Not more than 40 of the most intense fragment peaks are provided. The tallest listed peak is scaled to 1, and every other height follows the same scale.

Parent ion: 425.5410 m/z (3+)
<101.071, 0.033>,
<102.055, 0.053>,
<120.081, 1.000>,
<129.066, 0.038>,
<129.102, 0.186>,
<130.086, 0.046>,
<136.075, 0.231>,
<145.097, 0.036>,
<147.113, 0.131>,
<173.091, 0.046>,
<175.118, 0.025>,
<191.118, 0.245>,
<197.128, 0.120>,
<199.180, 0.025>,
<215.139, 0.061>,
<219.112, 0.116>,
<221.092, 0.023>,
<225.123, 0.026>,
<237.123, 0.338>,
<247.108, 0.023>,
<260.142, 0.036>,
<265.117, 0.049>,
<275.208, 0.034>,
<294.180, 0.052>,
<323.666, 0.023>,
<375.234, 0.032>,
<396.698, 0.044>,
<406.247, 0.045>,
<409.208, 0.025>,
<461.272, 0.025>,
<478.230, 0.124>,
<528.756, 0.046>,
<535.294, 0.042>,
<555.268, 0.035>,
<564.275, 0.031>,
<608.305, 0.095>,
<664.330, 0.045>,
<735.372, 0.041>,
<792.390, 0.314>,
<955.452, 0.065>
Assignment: FATYGAEEMKK (near certain)
Mods: none
Formula: C57H87N13O18S
Precursor error: -0.1 ppm
Matched intensity: 88%
Bonds covered: 10 of 10
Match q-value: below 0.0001
Protein: TROVE domain-containing protein (NEZAVI_LOCUS11383, A0A9P0HHF6)
Neutral mass: 1273.601 Da
Assigned peaks: 101.071 int(GA-CO), 102.055 E immonium, 120.081 F immonium, 129.066 int(GA), 129.102 y1-H2O, 130.086 y1-NH3, 136.075 Y immonium, 145.097 int(AT-CO), 147.113 y1, 173.091 int(AT), 191.118 a2, 219.112 b2, 221.092 int(YG), 237.123 int(TY-CO), 247.108 int(TY-H2O), 260.142 int(MK), 265.117 int(TY), 275.208 y2, 323.666 y5-H2O++, 396.698 y7++, 406.247 y3, 478.230 y8++, 528.756 y9++, 535.294 y4, 555.268 y10-H2O++, 564.275 y10++, 664.330 y5, 735.372 y6, 792.390 y7, 955.452 y8

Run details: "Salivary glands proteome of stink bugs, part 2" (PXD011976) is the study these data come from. Organism of origin: Nezara viridula. Salivary glands from four mature females dissected, crushed and sonicated in extraction buffer; reduced, alkylated, cleaned up with a 2D Clean-Up Kit, digested in solution with trypsin; LC-MS/MS on Q Exactive Plus, positive ion mode. Conditions of this sample: material: salivary glands; sex and stage: mature female; extract: soluble protein extract, trypsin digest. Proteolysis: trypsin. Spectrometer: Q Exactive Plus.